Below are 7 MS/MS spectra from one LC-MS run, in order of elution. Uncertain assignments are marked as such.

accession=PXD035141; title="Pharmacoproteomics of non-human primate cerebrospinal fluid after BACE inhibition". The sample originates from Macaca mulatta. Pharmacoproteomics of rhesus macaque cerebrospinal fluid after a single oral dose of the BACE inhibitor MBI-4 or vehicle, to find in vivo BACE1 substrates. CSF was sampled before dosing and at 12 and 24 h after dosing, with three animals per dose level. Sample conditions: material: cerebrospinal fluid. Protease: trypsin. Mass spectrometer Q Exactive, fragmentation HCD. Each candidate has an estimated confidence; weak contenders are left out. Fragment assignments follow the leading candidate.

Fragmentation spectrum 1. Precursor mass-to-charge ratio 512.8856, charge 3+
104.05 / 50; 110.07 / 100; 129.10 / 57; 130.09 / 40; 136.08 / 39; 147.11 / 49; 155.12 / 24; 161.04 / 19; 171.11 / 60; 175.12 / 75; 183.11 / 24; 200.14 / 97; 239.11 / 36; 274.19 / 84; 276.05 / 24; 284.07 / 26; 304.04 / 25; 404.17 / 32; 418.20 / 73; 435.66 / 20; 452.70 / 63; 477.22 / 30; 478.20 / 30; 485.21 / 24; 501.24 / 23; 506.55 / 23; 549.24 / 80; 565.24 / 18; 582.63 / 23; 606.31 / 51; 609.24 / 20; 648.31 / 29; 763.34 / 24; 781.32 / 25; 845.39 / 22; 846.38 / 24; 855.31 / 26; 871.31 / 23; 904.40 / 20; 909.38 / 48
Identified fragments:
- y1+, 175.12
- y3+, 418.20
- y4+, 549.24
- y5+, 648.31
- y6+, 763.34
- b2-H2O+, 239.11
- b4-H2O+, 477.22
- b4-NH3+, 478.20
- b5-NH3+, 609.24
- b7-NH3+, 871.31
- b7-H2O++, 435.66
- parent-H2O+++, 506.55
- imm M, 104.05
- imm H, 110.07
Top candidate: QQTHMM(ox)DVMQDR with an M+1 precursor
Posterior probability: 0.85
Alternative assignments: other 0.15
Theoretical neutral mass: 1534.6327 Da | Measured neutral mass: 1535.635 Da (M+1 peak) | Order not shown by the fragments: Q1-M6, Q10-D11

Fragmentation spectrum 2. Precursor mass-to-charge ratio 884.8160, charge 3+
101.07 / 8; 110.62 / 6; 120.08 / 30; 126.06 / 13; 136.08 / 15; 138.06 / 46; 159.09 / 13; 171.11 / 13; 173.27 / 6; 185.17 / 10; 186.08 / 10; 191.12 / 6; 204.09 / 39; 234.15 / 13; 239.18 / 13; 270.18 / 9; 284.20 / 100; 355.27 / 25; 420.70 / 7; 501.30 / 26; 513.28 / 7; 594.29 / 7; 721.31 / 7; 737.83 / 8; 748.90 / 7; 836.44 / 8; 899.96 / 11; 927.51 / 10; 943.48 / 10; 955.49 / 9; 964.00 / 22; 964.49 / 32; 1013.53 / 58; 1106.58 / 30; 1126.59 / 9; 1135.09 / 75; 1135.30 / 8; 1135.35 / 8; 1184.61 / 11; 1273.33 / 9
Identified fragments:
- y2+, 234.15
- y5+, 501.30
- y9+, 927.51
- y17++, 899.96
- y18++, 964.00
- y19++, 1013.53
- y20++, 1106.58
- y21++, 1135.09
- y22++, 1184.61
- b2+, 171.11
- b3+, 284.20
- b18++, 955.49
- y21-NH3++, 1126.59
- internal-GLV, 270.18
- imm Q, 101.07
- imm W, 159.09
Top candidate: LGLVGWVQNTDRGTVQGQLQGPISK with an M+1 precursor
Posterior probability: 0.90
Theoretical neutral mass: 2650.4191 Da | Measured neutral mass: 2651.426 Da (M+1 peak) | Order not shown by the fragments: L1-G2, N9-Q16, G17-Q18, L19-Q20, G21-I23, S24-K25

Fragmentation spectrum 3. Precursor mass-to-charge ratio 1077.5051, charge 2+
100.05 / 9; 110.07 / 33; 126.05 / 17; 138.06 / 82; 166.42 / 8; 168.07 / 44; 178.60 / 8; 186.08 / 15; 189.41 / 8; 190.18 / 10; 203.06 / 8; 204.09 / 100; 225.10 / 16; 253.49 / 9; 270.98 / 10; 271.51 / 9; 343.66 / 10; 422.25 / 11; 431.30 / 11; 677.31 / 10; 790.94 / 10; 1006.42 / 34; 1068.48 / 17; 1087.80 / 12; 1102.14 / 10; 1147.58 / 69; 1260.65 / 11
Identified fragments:
- y10+, 1147.58
- y11+, 1260.65
- b2+, 225.10
- b9+, 1006.42
- parent-NH3++, 1068.48
- imm H, 110.07
Top candidate: HSAGDDYFIPSQAFLEAER with an M+1 precursor
Posterior probability: 0.60
Alternative assignments: other 0.40
Measured neutral mass: 2152.996 Da (M+1 peak)

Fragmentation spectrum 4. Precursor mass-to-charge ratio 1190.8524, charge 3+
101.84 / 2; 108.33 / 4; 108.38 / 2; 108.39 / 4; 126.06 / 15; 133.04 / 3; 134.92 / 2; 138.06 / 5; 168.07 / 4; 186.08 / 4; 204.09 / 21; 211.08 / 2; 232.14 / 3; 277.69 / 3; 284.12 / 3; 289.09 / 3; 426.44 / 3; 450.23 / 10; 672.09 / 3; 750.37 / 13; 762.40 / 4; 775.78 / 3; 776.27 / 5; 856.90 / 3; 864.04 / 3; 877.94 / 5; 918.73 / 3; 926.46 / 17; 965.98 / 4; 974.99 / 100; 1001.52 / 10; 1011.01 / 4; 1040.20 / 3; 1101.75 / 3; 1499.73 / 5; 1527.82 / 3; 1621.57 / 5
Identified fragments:
- y2+, 232.14
- y7+, 762.40
- y10+, 1001.52
- y15+, 1499.73
- y15++, 750.37
- y18++, 877.94
- y19++, 926.46
- y20++, 974.99
- b14+, 1621.57
- y20-H2O++, 965.98
- internal-C(cam)Q, 289.09
- internal-PPPGT, 450.23
- imm C(cam), 133.04
Top candidate: DPEC(cam)SWC(cam)QGAC(cam)QAAPPPGTPLGAC(cam)PAASC(cam)LGLGR with an M+1 precursor
Posterior probability: 0.60
Alternative assignments: other 0.40
Measured neutral mass: 3569.535 Da (M+1 peak)

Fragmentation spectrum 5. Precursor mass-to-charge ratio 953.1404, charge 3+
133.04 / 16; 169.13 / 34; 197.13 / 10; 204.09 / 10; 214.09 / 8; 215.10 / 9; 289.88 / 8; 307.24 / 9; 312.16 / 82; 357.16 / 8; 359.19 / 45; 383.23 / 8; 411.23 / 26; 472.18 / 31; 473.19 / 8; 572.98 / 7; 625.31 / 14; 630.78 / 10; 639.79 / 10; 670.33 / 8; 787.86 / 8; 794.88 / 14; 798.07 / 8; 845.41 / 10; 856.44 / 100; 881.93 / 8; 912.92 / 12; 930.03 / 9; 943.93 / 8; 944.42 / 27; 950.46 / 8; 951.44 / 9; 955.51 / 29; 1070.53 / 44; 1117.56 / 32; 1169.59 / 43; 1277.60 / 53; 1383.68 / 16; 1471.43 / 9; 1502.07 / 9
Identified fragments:
- y3+, 359.19
- y8+, 856.44
- y9+, 955.51
- y10+, 1070.53
- y11+, 1169.59
- y13+, 1383.68
- b11+, 1117.56
- b12+, 1277.60
- b15++, 794.88
- b12-NH3++, 630.78
- internal-PV-CO, 169.13
- internal-PV, 197.13
- internal-VD, 215.10
- internal-PVD, 312.16
- internal-C(cam)PV, 357.16
- internal-PVDV, 411.23
- internal-C(cam)PVD, 472.18
- internal-PVDVVD, 625.31
- imm C(cam), 133.04
Top candidate: GPDGELHANLLC(cam)PVDVVDVPEGTLPDK with an M+1 precursor
Posterior probability: 0.90
Theoretical neutral mass: 2855.4011 Da | Measured neutral mass: 2856.399 Da (M+1 peak) | Order not shown by the fragments: G1-L11, P13-V14, P20-L24, P25-K27

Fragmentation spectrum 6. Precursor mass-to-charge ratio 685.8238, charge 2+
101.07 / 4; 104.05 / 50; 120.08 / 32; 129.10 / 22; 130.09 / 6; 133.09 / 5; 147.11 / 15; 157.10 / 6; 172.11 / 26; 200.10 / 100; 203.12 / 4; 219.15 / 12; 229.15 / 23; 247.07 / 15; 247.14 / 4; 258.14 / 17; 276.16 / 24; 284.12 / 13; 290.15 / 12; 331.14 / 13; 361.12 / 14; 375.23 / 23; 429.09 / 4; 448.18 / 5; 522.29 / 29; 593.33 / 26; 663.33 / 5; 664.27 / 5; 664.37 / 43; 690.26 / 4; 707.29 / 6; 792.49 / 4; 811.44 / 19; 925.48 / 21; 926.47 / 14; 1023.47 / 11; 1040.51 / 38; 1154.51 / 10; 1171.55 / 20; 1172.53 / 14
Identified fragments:
- y1+, 147.11
- y2+, 276.16
- y3+, 375.23
- y4+, 522.29
- y5+, 593.33
- y6+, 664.37
- y7+, 811.44
- y8+, 925.48
- y9+, 1040.51
- y10+, 1171.55
- b2+, 200.10
- b3+, 331.14
- b6+, 707.29
- y1-H2O+, 129.10
- y1-NH3+, 130.09
- y2-H2O+, 258.14
- y9-NH3+, 1023.47
- y10-NH3+, 1154.51
- b6-NH3+, 690.26
- a2+, 172.11
- internal-FV-CO, 219.15
- internal-MD, 247.07
- internal-FV, 247.14
- internal-FAA, 290.15
- internal-MDN, 361.12
- internal-DNFA, 448.18
- imm M, 104.05
- imm F, 120.08
Top candidate: (carb)-GVMDNFAAFVEK
Posterior probability: 0.85
Alternative assignments: other 0.15
Theoretical neutral mass: 1369.6336 Da | Measured neutral mass: 1369.633 Da | Order not shown by the fragments: G1-V2

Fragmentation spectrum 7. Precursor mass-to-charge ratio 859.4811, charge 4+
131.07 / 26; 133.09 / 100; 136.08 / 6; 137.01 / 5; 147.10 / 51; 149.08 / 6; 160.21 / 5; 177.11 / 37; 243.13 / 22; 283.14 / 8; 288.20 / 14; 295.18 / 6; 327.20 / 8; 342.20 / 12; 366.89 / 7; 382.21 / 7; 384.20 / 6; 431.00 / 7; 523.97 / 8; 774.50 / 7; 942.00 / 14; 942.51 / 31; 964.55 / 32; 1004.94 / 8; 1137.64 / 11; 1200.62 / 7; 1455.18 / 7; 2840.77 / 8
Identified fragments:
- y2+, 288.20
- y8+, 964.55
- y16++, 942.00
- b2+, 243.13
- b3+, 342.20
- b10+, 1137.64
- internal-PAN, 283.14
- internal-PANV, 382.21
- imm Y, 136.08
Top candidate: LEVLILNDNLISTLPANVFQYVPITHLDLR with an M+1 precursor
Posterior probability: 0.40
Alternative assignments: LEVLILNDNLISTLPAN(deam)VFQYVPITHLDLR 0.10; other 0.50
Measured neutral mass: 3433.895 Da (M+1 peak)